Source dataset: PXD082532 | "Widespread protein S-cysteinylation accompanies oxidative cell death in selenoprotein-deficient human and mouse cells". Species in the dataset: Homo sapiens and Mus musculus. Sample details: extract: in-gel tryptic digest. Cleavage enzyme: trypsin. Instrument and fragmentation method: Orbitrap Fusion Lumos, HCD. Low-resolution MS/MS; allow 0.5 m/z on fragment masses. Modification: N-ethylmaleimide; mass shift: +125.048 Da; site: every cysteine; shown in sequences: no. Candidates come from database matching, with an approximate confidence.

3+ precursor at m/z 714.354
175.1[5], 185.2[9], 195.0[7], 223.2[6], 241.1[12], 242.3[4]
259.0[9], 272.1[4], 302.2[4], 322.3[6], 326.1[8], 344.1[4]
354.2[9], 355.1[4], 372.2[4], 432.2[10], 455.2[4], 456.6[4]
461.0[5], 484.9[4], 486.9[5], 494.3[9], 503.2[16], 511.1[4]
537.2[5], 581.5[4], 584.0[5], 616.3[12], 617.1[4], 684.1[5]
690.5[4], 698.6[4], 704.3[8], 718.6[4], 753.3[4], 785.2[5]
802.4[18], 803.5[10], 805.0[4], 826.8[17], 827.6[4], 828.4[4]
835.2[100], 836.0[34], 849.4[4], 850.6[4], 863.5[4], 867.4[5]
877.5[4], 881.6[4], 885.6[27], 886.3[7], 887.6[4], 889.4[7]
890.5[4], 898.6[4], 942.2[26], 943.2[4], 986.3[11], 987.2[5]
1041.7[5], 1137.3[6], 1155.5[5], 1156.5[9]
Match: (+42.01)-ESLTPGREENPSSVLAQER
Confidence in the match: 85%
Modifications: acetylation on the N-terminus | Calculated monoisotopic mass: 2140.0396 Da | Matched intensity: 53% | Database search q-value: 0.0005 | Protein's organism: Homo sapiens | Observed mass: 2140.040 Da | Order not shown by the fragments: E1-S2, P5-N10, S13-V14, Q17-E18
Marked peaks:
175.1	y(1)
432.2	y(3)
503.2	y(4)
616.3	y(5)
802.4	y(7)
889.4	y(8)
494.3	y(9) 2+
835.2	y(15) 2+
885.6	y(16) 2+
942.2	y(17) 2+
259.0	b(2)
372.2	b(3)
1155.5	b(10)
241.1	b(2)-H2O
354.2	b(3)-H2O
455.2	b(4)-H2O
344.1	a(3)
617.1	y(5) M+1
803.5	y(7) M+1
890.5	y(8) M+1